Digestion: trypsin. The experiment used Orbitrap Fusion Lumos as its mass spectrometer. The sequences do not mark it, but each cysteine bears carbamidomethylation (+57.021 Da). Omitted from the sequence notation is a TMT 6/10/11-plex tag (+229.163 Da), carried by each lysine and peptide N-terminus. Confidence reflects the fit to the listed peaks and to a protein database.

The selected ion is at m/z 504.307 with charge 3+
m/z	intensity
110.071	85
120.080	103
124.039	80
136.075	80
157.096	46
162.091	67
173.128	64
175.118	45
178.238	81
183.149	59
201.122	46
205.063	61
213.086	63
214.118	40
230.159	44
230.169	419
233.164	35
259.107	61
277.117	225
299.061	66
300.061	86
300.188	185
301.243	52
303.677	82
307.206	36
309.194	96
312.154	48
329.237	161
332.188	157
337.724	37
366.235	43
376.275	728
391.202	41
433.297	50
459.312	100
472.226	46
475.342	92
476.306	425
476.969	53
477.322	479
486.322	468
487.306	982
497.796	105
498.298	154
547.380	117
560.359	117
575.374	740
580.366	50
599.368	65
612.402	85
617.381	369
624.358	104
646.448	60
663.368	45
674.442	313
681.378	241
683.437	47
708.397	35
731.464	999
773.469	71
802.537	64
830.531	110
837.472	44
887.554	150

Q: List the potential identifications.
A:
1. VFVVGVGM(+15.99)TK (prob. 99%)

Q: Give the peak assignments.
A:
- 120.080: imm(F)
- 157.096: int VG
- 205.063: int GM(+15.99)
- 214.118: int GVG
- 230.159: y2-H2O 2+
- 230.169: intact tag
- 301.243: a1
- 303.677: y3-H2O 2+
- 329.237: b1
- 332.188: y4-H2O 2+
- 376.275: y1
- 459.312: y2-H2O
- 476.306: b2
- 477.322: y2
- 498.298: p-H2O 3+
- 547.380: a3
- 560.359: y3-CH4SO
- 575.374: b3
- 617.381: y4-CH4SO
- 624.358: y3
- 646.448: a4
- 663.368: y4-H2O
- 674.442: b4
- 681.378: y4
- 731.464: b5
- 773.469: y6-CH4SO
- 802.537: a6
- 830.531: b6
- 837.472: y6
- 887.554: b7